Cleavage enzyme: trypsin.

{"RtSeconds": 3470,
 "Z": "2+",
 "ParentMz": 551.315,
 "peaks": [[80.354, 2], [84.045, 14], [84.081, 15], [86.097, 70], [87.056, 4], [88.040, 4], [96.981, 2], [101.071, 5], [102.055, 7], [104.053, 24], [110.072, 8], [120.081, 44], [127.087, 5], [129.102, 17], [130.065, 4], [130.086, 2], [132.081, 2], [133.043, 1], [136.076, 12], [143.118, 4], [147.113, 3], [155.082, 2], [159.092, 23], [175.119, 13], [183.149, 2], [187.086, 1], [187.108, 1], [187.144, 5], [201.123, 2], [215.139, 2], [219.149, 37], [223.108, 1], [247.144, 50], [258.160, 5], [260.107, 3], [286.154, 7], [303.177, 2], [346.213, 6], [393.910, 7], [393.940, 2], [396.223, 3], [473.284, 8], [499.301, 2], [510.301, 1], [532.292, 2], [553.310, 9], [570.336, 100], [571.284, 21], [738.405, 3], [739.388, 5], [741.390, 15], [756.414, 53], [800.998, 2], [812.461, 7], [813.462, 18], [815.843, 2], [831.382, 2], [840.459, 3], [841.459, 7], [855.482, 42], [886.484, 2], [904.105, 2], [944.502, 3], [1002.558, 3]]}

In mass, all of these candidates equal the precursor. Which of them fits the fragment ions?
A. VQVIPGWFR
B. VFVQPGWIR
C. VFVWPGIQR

The peptide is VFVWPGIQR (C). Count of matched b and y ions: 2 for A, 6 for B and 10 for C.

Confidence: near certain, 99%
Assignments: [(570.336, "y5"), (86.097, "imm L/I"), (756.414, "y6"), (247.144, "b2"), (120.081, "imm F"), (855.482, "y7"), (219.149, "a2"), (159.092, "imm W"), (84.045, "imm Q-NH3"), (175.119, "y1"), (553.310, "y5-NH3"), (473.284, "y4"), (286.154, "y2-NH3"), (346.213, "b3"), (739.388, "y6-NH3"), (101.071, "imm Q"), (127.087, "int(PG-CO)"), (1002.558, "y8"), (396.223, "int(PGIQ)"), (532.292, "b4"), (155.082, "int(PG)"), (303.177, "y2")]